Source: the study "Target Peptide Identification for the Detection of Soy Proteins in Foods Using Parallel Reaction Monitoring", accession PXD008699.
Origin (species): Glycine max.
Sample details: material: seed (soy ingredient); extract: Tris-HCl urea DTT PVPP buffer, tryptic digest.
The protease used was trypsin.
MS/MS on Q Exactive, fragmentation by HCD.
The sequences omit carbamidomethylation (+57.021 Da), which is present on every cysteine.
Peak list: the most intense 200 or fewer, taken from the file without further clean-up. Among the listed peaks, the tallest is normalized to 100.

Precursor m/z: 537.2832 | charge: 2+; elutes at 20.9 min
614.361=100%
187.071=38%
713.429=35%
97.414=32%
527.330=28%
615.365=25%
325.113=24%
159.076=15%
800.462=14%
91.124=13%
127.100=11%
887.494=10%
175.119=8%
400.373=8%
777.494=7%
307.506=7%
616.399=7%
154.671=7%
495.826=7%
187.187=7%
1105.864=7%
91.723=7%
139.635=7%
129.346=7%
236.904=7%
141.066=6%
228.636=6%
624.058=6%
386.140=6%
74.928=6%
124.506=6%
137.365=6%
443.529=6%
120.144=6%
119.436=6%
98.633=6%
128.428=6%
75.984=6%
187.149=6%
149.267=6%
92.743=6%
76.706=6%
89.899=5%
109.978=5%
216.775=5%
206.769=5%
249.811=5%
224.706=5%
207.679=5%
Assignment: GESSVSGPVVR [near certain]
Mods: none | Formula: C44H76N14O17 | Calculated monoisotopic mass: 1072.5513 Da | Error: +0.5 ppm | Intensity explained: 47% | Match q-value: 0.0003 | Residues the ladder does not order: G1-E2, G7-V10
Identified fragments: 159.076 a(2); 175.119 y(1); 187.071 b(2); 527.330 y(5); 614.361 y(6); 615.365 y(6) 13C; 713.429 y(7); 800.462 y(8); 887.494 y(9)